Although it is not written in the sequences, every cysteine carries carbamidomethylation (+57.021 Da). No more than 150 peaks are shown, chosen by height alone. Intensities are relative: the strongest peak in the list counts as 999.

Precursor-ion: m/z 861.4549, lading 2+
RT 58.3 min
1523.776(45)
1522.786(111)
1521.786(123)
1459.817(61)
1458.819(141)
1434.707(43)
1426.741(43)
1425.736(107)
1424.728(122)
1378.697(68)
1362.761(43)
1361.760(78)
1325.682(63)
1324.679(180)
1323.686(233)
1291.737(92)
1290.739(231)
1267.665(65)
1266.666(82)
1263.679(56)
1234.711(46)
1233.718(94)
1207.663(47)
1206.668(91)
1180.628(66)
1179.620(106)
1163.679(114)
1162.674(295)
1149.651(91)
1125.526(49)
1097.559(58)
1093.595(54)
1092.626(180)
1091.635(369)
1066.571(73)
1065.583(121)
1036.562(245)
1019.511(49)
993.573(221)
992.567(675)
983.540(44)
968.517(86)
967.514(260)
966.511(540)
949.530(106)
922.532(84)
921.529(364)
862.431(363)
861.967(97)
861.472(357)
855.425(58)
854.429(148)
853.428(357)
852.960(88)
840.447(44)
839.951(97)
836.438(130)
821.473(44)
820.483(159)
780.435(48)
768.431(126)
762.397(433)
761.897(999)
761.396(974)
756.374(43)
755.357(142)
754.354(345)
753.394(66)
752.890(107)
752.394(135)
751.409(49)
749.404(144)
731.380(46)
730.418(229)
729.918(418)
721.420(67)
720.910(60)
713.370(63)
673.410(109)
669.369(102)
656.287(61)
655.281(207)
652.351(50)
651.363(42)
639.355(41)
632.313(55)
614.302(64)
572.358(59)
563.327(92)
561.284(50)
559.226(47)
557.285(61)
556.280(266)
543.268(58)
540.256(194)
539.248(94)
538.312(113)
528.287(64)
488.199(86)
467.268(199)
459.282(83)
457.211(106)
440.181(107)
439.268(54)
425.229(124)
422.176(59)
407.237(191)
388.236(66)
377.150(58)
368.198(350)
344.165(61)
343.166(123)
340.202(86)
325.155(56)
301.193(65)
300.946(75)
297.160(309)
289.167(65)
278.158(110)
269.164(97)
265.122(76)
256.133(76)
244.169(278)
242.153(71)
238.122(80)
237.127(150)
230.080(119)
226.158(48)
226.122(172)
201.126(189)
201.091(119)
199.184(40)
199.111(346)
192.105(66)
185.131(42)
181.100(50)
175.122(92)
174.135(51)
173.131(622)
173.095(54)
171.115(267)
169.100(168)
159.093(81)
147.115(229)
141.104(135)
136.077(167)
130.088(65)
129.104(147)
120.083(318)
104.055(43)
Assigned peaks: y1 at 147.115, y2 at 278.158, y3 at 425.229, y4 at 540.256, y5 at 655.281, y6 at 754.354, y7 at 853.428, y8 at 966.511, y9 at 1065.583, y10 at 1179.620, y11 at 1266.666, y12 at 1323.686, y13 at 1424.728, y14 at 1521.786, y14^2+ at 761.396, b2 at 201.126, y1-H2O at 129.104, y1-NH3 at 130.088, y14-H2O^2+ at 752.394, a2 at 173.131, internal-PTG-H2O at 238.122, internal-PTG at 256.133, internal-PTGS at 343.166, internal-PTGSN at 457.211, internal-PTGSNV at 556.280, immonium M at 104.055, immonium F at 120.083, a2 isotope at 174.135, internal-PTGSNV isotope at 557.285, y5 isotope at 656.287, y14-H2O^2+ isotope at 752.890, y14-H2O^2+ 2nd isotope at 753.394, y6 isotope at 755.357, y14^2+ isotope at 761.897, y14^2+ 2nd isotope at 762.397, y7 isotope at 854.429, y7 2nd isotope at 855.425, y8 isotope at 967.514, y8 2nd isotope at 968.517, y10 isotope at 1180.628, y11 isotope at 1267.665, y12 isotope at 1324.679, y12 2nd isotope at 1325.682, y13 isotope at 1425.736, y13 2nd isotope at 1426.741, y14 isotope at 1522.786, y14 2nd isotope at 1523.776
Best match: SLPTGSNVLVVDDFMK
Confidence: firm
Mods: none; Calculated monoisotopic mass: 1720.8706 Da; Backbone bonds with an ion: 14 of 15; Organism: Brochothrix thermosphacta; Order taken from the database: S1-L2
Probably co-isolated: YTPAGAAVATFTLAVNR (2+, m/z 861.98): y1 at 175.122, b2 at 265.122, y2 at 289.167, y3 at 388.236, y5 at 572.358, b7 at 632.313, y6 at 673.410, b8 at 731.380, y7 at 820.483, y8 at 921.529, y9 at 992.567, y10 at 1091.635, y11 at 1162.674, y12 at 1233.718, y13 at 1290.739, y15 at 1458.819

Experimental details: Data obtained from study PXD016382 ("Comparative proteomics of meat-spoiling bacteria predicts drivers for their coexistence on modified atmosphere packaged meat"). Sample details: material: bacterial cells; medium: meat simulation medium; time: exponential growth phase. Peptides were generated by digestion with trypsin. Note that the data were acquired on Q Exactive HF-X with HCD fragmentation.